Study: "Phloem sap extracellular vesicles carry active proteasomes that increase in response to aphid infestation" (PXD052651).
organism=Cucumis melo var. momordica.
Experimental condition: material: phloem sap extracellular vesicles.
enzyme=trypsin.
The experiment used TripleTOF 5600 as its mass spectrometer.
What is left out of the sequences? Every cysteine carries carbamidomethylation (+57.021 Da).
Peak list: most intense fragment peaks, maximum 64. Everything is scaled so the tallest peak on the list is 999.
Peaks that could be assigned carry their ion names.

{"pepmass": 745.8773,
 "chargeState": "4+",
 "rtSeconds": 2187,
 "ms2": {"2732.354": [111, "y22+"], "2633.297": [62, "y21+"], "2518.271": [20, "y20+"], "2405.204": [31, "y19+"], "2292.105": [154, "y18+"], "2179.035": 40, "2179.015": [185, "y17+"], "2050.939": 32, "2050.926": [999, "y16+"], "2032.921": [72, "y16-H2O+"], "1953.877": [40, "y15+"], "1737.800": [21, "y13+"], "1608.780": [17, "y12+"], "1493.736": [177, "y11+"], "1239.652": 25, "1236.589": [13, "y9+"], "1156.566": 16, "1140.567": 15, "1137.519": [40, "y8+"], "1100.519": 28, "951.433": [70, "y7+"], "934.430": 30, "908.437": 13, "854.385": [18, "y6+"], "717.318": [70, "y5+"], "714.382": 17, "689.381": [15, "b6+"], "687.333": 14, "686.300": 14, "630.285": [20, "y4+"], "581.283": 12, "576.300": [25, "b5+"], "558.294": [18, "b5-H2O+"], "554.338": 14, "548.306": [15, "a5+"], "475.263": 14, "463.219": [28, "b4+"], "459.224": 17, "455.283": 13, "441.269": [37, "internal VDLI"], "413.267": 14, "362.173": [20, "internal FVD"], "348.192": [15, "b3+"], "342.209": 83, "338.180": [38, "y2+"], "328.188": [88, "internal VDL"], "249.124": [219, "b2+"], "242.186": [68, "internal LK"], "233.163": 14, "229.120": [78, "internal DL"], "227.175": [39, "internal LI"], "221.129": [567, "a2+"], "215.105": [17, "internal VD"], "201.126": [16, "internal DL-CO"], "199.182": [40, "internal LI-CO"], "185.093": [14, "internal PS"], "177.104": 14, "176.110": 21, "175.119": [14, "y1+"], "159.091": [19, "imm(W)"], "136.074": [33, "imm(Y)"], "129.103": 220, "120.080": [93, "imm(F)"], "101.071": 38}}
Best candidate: TFVDLILKPSEEDTRVWPHSYEYR
Estimated confidence: 99%
Competing matches: none
Molecular formula: C137H202N34O41 | Calculated mass: 2979.4767 Da | Backbone bonds with an ion: 19 of 23 | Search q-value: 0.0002 | Observed mass: 2979.480 Da | Stretches of unproven order: T1-F2, S10-E11, T14-R15, Y21-E22